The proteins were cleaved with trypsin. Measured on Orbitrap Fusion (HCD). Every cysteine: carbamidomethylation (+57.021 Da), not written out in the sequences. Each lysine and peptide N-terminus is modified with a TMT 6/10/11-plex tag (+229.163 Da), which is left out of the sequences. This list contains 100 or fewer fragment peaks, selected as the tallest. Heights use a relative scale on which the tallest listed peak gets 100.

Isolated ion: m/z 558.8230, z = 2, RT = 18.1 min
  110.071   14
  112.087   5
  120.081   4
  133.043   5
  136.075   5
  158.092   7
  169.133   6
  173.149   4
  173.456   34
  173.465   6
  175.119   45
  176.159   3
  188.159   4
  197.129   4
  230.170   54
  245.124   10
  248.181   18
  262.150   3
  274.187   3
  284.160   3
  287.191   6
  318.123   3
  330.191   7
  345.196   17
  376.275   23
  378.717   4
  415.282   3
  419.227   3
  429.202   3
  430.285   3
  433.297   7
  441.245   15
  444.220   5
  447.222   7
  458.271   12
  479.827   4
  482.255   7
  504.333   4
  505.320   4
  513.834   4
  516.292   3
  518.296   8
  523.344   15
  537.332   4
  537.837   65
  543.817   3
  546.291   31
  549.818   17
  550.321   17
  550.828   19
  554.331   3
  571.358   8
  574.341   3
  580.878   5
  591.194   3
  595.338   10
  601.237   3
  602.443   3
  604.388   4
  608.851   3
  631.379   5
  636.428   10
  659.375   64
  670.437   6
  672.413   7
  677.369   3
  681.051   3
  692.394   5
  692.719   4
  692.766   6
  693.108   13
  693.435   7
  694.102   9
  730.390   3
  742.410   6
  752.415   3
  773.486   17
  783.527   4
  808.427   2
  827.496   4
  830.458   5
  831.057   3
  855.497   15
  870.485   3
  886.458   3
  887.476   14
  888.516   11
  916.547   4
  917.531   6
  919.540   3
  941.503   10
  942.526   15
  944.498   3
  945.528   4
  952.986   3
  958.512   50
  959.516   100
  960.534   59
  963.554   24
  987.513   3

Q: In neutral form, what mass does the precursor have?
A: Result 1115.631 Da; calc: (m/z − 1.00728) × 2.

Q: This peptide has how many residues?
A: 8 residues.

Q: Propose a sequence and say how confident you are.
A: GCVLPVSR [99%]

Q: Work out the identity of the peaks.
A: 112.09 -> imm(R-NH3) | 133.04 -> imm(C(cam)) | 158.09 -> y1-NH3 | 175.12 -> y1 | 230.17 -> whole tag | 245.12 -> y2-NH3 | 262.15 -> y2 | 284.16 -> int. PVS | 287.19 -> b1 | 419.23 -> a2 | 441.25 -> y4-NH3 | 447.22 -> b2 | 458.27 -> y4 | 518.30 -> a3 | 546.29 -> b3 | 549.82 -> prec-H2O++ | 550.32 -> prec-H2O++ isotope | 550.83 -> prec-H2O++ 2nd isotope | 554.33 -> y5-NH3 | 571.36 -> y5 | 631.38 -> a4 | 659.38 -> b4 | 827.50 -> a6 | 830.46 -> y7 | 855.50 -> b6 | 942.53 -> b7

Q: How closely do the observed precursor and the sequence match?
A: Computed m/z 558.8235, giving -0.9 ppm error.

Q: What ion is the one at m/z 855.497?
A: Identity of m/z 855.497: b6 - the first 6 residues (GCVLPV), charge 1+.